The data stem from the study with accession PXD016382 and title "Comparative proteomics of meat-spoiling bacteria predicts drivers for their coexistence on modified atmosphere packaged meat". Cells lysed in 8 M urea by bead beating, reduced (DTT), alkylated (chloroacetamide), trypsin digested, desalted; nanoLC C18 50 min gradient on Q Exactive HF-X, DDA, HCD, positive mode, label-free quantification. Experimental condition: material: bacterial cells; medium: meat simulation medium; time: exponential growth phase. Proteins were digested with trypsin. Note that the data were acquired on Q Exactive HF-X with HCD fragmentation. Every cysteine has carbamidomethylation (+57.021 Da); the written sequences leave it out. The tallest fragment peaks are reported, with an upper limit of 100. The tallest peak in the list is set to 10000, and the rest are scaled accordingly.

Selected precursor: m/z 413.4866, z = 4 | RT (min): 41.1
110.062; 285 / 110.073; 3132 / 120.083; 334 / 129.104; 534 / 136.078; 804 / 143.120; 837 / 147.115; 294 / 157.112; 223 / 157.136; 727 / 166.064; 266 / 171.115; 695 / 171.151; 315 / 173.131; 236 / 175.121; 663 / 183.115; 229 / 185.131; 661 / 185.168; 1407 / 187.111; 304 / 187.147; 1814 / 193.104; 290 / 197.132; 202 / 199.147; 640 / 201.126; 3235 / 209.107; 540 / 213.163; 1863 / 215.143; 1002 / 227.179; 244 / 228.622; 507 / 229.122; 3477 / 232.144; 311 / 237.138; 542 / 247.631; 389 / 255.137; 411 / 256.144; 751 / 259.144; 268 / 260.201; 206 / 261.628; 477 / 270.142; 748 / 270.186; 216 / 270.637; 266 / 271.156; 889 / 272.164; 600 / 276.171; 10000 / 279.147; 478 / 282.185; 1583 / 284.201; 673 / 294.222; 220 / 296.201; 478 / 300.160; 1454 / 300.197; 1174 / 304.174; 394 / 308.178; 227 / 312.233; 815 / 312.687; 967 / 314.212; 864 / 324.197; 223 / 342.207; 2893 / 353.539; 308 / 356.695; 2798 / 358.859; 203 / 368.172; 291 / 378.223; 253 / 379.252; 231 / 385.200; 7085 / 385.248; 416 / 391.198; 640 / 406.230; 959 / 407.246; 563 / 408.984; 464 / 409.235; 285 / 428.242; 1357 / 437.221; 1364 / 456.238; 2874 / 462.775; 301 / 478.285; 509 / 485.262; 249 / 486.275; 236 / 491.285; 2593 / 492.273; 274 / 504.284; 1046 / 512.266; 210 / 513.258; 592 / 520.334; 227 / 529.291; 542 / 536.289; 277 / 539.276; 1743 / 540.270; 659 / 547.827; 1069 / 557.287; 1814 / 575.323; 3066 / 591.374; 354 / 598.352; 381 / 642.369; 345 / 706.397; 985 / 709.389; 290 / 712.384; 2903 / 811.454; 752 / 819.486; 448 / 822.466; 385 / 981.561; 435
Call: RNNATLGLVHAIDTR, 0.99
PTMs: none; Calculated monoisotopic mass: 1649.8962 Da; Explained intensity: 77%; Cleavages seen: 13 of 14; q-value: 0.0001; Species: Brochothrix thermosphacta; Order taken from the database: R1-N2
Peak labels: 276.171 -> y2+ | 385.200 -> b3+ | 229.122 -> internal ID | 201.126 -> internal ID-CO | 110.073 -> imm(H) | 575.323 -> y5+ | 712.384 -> y6+ | 456.238 -> b4+ | 356.695 -> y6++ | 491.285 -> y9++ | 213.163 -> internal LV | 187.147 -> internal TL-CO | 557.287 -> b5+ | 539.276 -> b5-H2O+ | 300.160 -> internal AID | 185.168 -> internal LV-CO | 437.221 -> internal HAID | 428.242 -> a4+ | 547.827 -> y10++ | 504.284 -> y4+ | 215.143 -> internal TL | 406.230 -> y7++ | 271.156 -> b2+ | 143.120 -> internal LG-CO | 811.454 -> y7+ | 270.142 -> b5-H2O++ | 157.136 -> internal AI-CO | 171.115 -> internal LG | 284.201 -> internal LGL | 175.121 -> y1+ | 185.131 -> internal AI | 391.198 -> y3+ | 272.164 -> internal TLG | 407.246 -> internal GLVH | 237.138 -> internal VH | 529.291 -> a5+ | 209.107 -> internal HA | 228.622 -> b4++ | 279.147 -> b5++ | 408.984 -> p-H2O++++ | 981.561 -> y9+ | 385.248 -> internal TLGL | 822.466 -> b8-H2O+ | 598.352 -> y11++ | 462.775 -> y8++ | 368.172 -> b3-NH3+ | 709.389 -> b7-H2O+ | 193.104 -> b3++ | 409.235 -> p-H2O++++ isotope | 259.144 -> y2-NH3+ | 270.637 -> b5-NH3++ | 486.275 -> y4-H2O+ | 308.178 -> internal VHA | 157.112 -> y1-H2O+ | 270.186 -> internal GLV | 197.132 -> internal TL-H2O